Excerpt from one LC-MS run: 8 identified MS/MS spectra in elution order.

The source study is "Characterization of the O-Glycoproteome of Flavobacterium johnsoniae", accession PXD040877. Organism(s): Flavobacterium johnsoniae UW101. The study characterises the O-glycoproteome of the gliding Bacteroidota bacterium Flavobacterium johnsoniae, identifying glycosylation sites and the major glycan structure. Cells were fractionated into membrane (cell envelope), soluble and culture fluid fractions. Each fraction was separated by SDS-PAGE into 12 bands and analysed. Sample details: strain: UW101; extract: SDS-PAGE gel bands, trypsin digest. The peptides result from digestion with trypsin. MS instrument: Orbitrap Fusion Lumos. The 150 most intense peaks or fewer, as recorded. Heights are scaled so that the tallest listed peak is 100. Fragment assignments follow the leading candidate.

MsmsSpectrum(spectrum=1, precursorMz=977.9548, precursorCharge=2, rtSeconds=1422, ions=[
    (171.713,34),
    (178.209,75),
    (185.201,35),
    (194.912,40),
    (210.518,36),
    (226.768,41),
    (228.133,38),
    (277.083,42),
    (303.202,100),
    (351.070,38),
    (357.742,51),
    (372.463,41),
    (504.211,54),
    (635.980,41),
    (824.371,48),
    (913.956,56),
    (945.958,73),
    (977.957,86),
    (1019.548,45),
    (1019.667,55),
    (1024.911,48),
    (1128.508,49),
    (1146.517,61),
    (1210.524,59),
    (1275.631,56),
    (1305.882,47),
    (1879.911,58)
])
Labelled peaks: y3 = 303.202, y8 = 824.371, y11 = 1210.524, b2 = 228.133, b4 = 504.211, y11-64 = 1146.517, precursor-64^2+ = 945.958, precursor^2+ = 977.957
Interpretation: LNM[+15.9949]EIKEQEGTM[+15.9949]TDGVK (0.90)
Chemical formula: C79H135N21O32S2 | Share of listed intensity explained: 37%

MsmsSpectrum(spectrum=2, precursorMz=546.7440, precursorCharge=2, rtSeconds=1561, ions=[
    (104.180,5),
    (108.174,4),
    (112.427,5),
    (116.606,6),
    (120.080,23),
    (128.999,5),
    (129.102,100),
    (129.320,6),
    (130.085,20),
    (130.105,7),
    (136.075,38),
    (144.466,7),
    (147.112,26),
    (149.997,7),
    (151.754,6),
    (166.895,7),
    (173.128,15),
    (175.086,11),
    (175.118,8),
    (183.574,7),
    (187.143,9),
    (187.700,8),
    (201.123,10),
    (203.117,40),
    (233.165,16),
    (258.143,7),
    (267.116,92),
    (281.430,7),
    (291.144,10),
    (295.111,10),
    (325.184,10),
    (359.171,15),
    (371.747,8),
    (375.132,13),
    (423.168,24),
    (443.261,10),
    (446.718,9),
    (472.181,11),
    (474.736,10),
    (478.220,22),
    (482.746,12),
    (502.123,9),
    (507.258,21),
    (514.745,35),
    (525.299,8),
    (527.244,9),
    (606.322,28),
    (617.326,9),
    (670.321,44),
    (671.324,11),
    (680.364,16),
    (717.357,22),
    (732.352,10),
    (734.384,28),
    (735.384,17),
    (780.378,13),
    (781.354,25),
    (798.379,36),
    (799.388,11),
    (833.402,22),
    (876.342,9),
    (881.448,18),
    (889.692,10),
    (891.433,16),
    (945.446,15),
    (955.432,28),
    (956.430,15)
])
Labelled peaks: y1 = 147.112, y4 = 507.258, y5 = 670.321, y6 = 798.379, y7 = 945.446, b2 = 295.111, b3 = 423.168, y1-18 = 129.102, y1-17 = 130.085, y4-64 = 443.261, y5-64 = 606.322, y6-64 = 734.384, y6-17 = 781.354, y7-64 = 881.448, b3-64 = 359.171, a2 = 267.116, precursor-64^2+ = 514.745, immonium F = 120.080, immonium Y = 136.075, y1-18 isotope = 130.105, y5 isotope = 671.324, y6-64 isotope = 735.384, y6 isotope = 799.388
Interpretation: M[+15.9949]FQYNM[+15.9949]VK (0.99)
Chemical formula: C48H73N11O14S2 | Share of listed intensity explained: 57%

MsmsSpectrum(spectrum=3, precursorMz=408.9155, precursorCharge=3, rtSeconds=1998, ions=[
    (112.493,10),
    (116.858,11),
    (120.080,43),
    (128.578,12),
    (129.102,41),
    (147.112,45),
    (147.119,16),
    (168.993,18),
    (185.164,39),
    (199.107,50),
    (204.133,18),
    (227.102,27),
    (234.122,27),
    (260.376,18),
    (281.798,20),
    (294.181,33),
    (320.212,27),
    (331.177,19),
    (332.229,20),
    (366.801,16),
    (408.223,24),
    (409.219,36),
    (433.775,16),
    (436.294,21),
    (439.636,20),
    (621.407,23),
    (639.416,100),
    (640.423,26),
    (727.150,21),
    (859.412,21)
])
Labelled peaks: y1 = 147.112, y2 = 204.133, y3 = 332.229, y6 = 639.416, y6^2+ = 320.212, y1-18 = 129.102, a2 = 185.164, immonium F = 120.080, y6 isotope = 640.423
Interpretation: IVFPEPPIKGK (0.90)
Chemical formula: C60H97N13O14 | Share of listed intensity explained: 44%

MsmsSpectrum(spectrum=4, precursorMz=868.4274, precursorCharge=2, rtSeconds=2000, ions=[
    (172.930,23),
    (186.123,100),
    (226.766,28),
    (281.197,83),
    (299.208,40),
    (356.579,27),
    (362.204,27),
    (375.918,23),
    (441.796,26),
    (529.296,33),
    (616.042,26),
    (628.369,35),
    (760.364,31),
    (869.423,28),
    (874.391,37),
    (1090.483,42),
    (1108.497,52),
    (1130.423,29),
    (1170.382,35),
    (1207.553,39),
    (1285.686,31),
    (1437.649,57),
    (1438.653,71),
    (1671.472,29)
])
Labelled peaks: y3 = 362.204, y7 = 874.391, y9 = 1108.497, y10 = 1207.553, y12 = 1437.649, b2 = 186.123, b3 = 299.208, b5 = 529.296, b6 = 628.369, y9-18 = 1090.483, b3-18 = 281.197, y12 isotope = 1438.653
Interpretation: GKITEVYADSYFNTK (0.90)
Chemical formula: C79H118N18O26 | Share of listed intensity explained: 65%

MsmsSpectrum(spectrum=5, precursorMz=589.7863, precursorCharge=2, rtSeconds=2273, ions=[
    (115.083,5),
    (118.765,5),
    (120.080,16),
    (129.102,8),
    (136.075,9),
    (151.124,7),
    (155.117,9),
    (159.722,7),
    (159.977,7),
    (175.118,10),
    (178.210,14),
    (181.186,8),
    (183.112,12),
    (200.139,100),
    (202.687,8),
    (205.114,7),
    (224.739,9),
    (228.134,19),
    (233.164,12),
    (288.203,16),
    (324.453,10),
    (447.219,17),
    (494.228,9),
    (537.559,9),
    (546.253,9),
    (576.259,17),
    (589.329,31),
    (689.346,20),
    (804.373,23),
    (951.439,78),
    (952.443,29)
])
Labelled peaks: y5 = 447.219, y6 = 576.259, y7 = 689.346, y8 = 804.373, y9 = 951.439, b2 = 228.134, y1-18 = 129.102, a2 = 200.139, immonium F = 120.080, y9 isotope = 952.443
Interpretation: NIFDIEGGGEK (0.99)
Chemical formula: C51H79N13O19 | Share of listed intensity explained: 60%

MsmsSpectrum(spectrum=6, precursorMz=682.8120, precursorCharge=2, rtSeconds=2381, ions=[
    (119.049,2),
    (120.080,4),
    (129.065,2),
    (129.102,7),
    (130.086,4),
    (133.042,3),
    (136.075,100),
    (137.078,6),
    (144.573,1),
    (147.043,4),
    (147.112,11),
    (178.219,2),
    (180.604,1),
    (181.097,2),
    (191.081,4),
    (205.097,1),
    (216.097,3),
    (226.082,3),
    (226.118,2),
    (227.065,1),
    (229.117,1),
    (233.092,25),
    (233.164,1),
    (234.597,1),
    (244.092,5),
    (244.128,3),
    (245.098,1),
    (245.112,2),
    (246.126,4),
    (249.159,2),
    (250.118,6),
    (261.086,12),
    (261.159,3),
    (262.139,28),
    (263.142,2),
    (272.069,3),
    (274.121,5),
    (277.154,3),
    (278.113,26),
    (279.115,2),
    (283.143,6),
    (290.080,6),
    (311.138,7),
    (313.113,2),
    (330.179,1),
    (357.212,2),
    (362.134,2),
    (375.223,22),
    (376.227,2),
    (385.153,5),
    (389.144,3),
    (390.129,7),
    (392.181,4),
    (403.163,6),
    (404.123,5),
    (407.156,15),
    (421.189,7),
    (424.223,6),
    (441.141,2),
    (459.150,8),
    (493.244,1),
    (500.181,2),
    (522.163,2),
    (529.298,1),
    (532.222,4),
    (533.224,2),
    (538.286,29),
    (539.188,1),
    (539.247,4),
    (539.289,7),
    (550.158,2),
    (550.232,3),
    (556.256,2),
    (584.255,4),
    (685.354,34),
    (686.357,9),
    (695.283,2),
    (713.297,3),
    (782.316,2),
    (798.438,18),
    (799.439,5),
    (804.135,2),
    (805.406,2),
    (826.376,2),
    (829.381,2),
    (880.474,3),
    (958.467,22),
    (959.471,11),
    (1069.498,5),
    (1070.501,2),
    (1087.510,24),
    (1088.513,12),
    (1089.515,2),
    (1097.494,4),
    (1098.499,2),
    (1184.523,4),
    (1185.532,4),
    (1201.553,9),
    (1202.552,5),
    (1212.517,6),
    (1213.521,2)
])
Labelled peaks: y1 = 147.112, y2 = 262.139, y3 = 375.223, y4 = 538.286, y5 = 685.354, y6 = 798.438, y7 = 958.467, y8 = 1087.510, y9 = 1201.553, b2 = 278.113, b3 = 407.156, y1-18 = 129.102, y1-17 = 130.086, y2-18 = 244.128, y2-17 = 245.112, y3-18 = 357.212, y8-18 = 1069.498, y9-17 = 1184.523, b2-17 = 261.086, b3-18 = 389.144, b3-17 = 390.129, b4-17 = 550.158, a2 = 250.118, int(NE-28) = 216.097, int(NE-18) = 226.082, int(LD) = 229.117, int(IF-28) = 233.164, int(NE) = 244.092, int(C[+57.0215]I-28) = 246.126, int(YL-28) = 249.159, int(IF) = 261.159, int(EC[+57.0215]-18) = 272.069, int(C[+57.0215]I) = 274.121, int(YL) = 277.154, int(FY-28) = 283.143, int(EC[+57.0215]) = 290.080, int(FY) = 311.138, int(EC[+57.0215]I-18) = 385.153, int(YLD) = 392.181, int(EC[+57.0215]I) = 403.163, int(NEC[+57.0215]) = 404.123, int(C[+57.0215]IF) = 421.189, int(IFY) = 424.223, int(FYLD) = 539.247, int(EC[+57.0215]IF) = 550.232, int(C[+57.0215]IFY) = 584.255, immonium F = 120.080, immonium C(cam) = 133.042, immonium Y = 136.075, immonium Y isotope = 137.078, int(NE) isotope = 245.098, y2 isotope = 263.142, b2 isotope = 279.115, y3 isotope = 376.227, y4 isotope = 539.289, y5 isotope = 686.357, y6 isotope = 799.439, y7 isotope = 959.471, y8-18 isotope = 1070.501, y8 isotope = 1088.513, y8 2nd isotope = 1089.515, y9-17 isotope = 1185.532, y9 isotope = 1202.552
Interpretation: YNEC[+57.0215]IFYLDK (0.99)
Chemical formula: C63H89N13O19S | Share of listed intensity explained: 83%

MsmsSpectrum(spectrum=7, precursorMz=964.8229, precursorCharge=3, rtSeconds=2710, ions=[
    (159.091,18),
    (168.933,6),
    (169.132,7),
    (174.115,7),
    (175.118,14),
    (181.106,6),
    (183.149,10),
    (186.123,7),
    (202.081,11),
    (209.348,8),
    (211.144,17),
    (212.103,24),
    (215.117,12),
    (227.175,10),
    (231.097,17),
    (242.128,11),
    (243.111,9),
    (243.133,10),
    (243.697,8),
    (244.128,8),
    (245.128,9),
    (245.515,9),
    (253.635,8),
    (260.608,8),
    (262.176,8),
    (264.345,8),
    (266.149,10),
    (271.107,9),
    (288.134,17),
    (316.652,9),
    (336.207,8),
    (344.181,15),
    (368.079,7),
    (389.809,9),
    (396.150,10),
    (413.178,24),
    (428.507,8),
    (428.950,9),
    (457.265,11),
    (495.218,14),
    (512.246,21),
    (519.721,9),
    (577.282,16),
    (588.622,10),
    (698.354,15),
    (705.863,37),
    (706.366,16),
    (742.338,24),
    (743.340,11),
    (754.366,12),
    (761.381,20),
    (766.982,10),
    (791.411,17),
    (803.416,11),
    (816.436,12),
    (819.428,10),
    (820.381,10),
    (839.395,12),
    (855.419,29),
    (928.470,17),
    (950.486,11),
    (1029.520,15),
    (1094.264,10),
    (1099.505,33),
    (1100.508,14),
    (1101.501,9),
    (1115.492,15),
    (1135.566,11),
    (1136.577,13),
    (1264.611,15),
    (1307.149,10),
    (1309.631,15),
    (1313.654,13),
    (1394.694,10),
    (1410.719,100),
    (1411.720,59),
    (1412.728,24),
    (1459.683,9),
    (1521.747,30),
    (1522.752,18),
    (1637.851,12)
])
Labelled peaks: y5 = 577.282, y7 = 791.411, y8 = 928.470, y9 = 1029.520, y12 = 1313.654, y13 = 1410.719, y13^2+ = 705.863, y15 = 1637.851, y15^2+ = 819.428, b2 = 288.134, y14-17 = 1521.747, y14-17^2+ = 761.381, int(TEI) = 344.181, int(PNSN) = 413.178, int(TEIL) = 457.265, int(PNSNV) = 512.246, immonium W = 159.091, y13^2+ isotope = 706.366, y13 isotope = 1411.720, y13 2nd isotope = 1412.728, y14-17 isotope = 1522.752
Interpretation: WTPNSNVTEILVQPGNITHTITAEEK (0.90)
Chemical formula: C127H202N34O43 | Share of listed intensity explained: 43%

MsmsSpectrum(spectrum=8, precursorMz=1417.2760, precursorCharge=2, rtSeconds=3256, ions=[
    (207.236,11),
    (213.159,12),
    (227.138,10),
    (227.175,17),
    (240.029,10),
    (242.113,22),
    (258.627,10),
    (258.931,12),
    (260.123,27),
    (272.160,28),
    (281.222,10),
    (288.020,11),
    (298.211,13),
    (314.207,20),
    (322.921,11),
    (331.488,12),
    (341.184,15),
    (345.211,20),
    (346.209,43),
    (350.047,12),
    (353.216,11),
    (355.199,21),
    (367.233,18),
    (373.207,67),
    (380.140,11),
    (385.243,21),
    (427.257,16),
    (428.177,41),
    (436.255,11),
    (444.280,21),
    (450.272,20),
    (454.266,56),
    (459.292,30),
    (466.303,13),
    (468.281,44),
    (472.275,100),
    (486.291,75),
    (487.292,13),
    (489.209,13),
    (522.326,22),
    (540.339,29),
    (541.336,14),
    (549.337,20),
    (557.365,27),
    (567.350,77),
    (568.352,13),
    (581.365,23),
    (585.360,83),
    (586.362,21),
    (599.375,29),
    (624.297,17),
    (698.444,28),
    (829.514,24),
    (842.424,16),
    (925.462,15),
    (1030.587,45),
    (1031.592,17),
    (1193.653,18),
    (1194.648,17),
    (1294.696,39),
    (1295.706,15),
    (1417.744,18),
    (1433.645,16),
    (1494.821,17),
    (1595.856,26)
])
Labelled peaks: y4 = 346.209, y5 = 459.292, y9 = 829.514, y11 = 1030.587, y12 = 1193.653, y13 = 1294.696, y15 = 1494.821, y16 = 1595.856, b2 = 213.159, b3 = 314.207, b5 = 472.275, b6 = 585.360, b7 = 698.444, y3-17 = 272.160, b5-18 = 454.266, b6-18 = 567.350, a5 = 444.280, a6 = 557.365, int(LI) = 227.175, int(TSA-18) = 242.113, int(TSA) = 260.123, int(ALI) = 298.211, int(TSAL) = 373.207, int(SALI) = 385.243, int(PNTD) = 428.177, b6-18 isotope = 568.352, b6 isotope = 586.362, y11 isotope = 1031.592, y12 isotope = 1194.648, y13 isotope = 1295.706
Interpretation: LVTSALIPNTDITSLTYSNGSLIIGAAK (0.90)
Chemical formula: C126H213N31O42 | Share of listed intensity explained: 61%